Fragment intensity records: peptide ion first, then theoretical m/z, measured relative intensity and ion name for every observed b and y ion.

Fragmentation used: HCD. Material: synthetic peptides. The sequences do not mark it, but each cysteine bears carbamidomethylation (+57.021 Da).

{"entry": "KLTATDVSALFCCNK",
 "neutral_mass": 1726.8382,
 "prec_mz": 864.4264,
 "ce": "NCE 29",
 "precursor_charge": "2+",
 "mz": [147.113, 242.186, 261.156, 343.234, 414.271, 421.186, 581.217, 630.346, 728.285, 729.414, 841.370, 887.483, 912.407, 999.439, 1000.567, 1098.507, 1147.636, 1213.534, 1307.666, 1314.582, 1385.619, 1486.667, 1599.750],
 "rel": [47, 32, 36, 17, 13, 47, 72, 32, 74, 30, 45, 17, 40, 100, 17, 55, 17, 47, 21, 53, 30, 85, 30],
 "label": ["y1", "b2", "y2", "b3", "b4", "y3", "y4", "b6", "y5", "b7", "y6", "b9", "y7", "y8", "b10", "y9", "b11", "y10", "b12", "y11", "y12", "y13", "y14"]}

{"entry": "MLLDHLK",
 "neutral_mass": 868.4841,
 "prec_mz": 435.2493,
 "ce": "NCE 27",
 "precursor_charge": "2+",
 "mz": [147.113, 245.132, 260.197, 313.187, 358.216, 369.729, 397.256, 512.283, 610.302, 625.367, 723.386, 738.451],
 "rel": [5, 24, 5, 3, 1, 7, 17, 18, 3, 100, 1, 54],
 "label": ["y1", "b2", "y2", "y5^2+", "b3", "y6^2+", "y3", "y4", "b5", "y5", "b6", "y6"]}

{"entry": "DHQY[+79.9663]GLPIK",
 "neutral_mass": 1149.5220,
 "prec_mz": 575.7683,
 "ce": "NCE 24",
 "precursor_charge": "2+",
 "mz": [147.113, 253.093, 260.197, 357.250, 381.152, 397.647, 446.173, 449.725, 470.334, 518.255, 527.355, 624.181, 681.203, 770.385, 794.287, 891.340, 898.443, 1004.424],
 "rel": [45, 100, 8, 67, 18, 2, 10, 1, 3, 84, 9, 10, 7, 30, 85, 6, 57, 43],
 "label": ["y1", "b2", "y2", "y3", "b3", "b6^2+", "b7^2+", "y7^2+", "y4", "y8^2+", "y5", "b4", "b5", "y6", "b6", "b7", "y7", "b8"]}

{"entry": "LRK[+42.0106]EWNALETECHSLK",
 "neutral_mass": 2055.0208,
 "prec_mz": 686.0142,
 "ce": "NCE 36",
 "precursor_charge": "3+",
 "mz": [147.113, 260.197, 347.229, 378.214, 435.235, 437.708, 470.754, 484.288, 569.341, 642.341, 644.318, 755.420, 773.361, 869.463, 874.409, 940.500, 1003.451, 1053.584, 1116.535, 1187.573],
 "rel": [54, 14, 11, 20, 41, 7, 98, 33, 66, 5, 36, 33, 26, 88, 77, 100, 84, 19, 29, 7],
 "label": ["y1", "y2", "y3", "b5^2+", "b6^2+", "y7^2+", "b7^2+", "y4", "b4", "b10^2+", "y5", "b5", "y6", "b6", "y7", "b7", "y8", "b8", "y9", "y10"]}

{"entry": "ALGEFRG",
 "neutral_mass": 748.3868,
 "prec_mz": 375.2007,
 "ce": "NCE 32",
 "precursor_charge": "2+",
 "mz": [185.128, 232.140, 379.209, 508.251, 565.273, 678.357],
 "rel": [8, 2, 34, 9, 100, 8],
 "label": ["b2", "y2", "y3", "y4", "y5", "y6"]}